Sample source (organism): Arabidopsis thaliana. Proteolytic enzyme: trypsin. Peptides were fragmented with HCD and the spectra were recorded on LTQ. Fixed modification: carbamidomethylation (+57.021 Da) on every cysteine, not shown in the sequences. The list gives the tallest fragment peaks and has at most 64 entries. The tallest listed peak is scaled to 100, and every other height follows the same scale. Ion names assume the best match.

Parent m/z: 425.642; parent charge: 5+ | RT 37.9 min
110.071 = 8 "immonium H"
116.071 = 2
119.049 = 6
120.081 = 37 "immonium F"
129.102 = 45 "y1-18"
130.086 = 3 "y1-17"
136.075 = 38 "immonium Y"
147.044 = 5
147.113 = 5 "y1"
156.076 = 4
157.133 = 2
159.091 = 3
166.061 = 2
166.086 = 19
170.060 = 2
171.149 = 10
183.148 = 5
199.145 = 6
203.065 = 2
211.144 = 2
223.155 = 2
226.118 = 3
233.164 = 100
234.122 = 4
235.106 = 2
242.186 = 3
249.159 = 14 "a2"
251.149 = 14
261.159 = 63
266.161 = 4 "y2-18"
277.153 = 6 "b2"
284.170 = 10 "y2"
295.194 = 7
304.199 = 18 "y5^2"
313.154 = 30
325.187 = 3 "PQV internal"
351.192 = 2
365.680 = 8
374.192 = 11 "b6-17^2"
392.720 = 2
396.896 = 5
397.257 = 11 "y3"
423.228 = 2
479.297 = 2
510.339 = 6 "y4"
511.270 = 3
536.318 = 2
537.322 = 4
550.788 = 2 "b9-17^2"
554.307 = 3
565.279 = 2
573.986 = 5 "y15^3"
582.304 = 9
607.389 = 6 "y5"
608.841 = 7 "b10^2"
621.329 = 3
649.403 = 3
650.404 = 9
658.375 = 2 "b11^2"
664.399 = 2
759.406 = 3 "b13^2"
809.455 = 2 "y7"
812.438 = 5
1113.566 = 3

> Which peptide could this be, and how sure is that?
YIKPDFKPQVVSDPLLHK (confidence 0.99)

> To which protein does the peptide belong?
Beta-ureidopropionase (PYD3, Q8H183), residues 388 to 405 (not unique: other genes encoding it, 1).

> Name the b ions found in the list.
b2, b10, b11 and b13.

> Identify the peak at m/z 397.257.
That peak, m/z 397.257, is y3: the last 3 residues (LHK), charge 1+.